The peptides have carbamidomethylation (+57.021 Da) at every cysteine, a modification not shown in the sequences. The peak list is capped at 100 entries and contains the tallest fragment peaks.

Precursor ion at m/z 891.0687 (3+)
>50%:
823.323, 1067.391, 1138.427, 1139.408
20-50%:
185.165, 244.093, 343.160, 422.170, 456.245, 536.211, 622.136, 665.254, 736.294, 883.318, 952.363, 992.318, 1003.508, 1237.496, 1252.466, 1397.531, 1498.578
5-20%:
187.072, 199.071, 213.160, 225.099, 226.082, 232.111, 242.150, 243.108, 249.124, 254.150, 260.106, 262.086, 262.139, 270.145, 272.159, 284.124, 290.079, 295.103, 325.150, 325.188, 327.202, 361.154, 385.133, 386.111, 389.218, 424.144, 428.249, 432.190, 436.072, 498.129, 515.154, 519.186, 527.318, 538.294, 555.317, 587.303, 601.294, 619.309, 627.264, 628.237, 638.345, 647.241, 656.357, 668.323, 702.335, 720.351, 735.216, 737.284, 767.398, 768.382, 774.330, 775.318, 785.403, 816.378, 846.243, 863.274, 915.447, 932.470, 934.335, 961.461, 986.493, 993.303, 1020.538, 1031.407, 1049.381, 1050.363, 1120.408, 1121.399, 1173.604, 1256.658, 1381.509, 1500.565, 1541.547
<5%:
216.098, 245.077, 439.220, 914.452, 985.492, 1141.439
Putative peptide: unidentified
Neutral mass: 2670.184 Da

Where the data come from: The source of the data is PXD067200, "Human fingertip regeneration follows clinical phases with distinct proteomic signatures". Sample organism: Homo sapiens. Sample conditions: material: wound fluid; clinical group: fingertip amputation wound; treatment: silicone finger cap. Proteolytic enzyme: trypsin. Acquisition instrument: Q Exactive HF.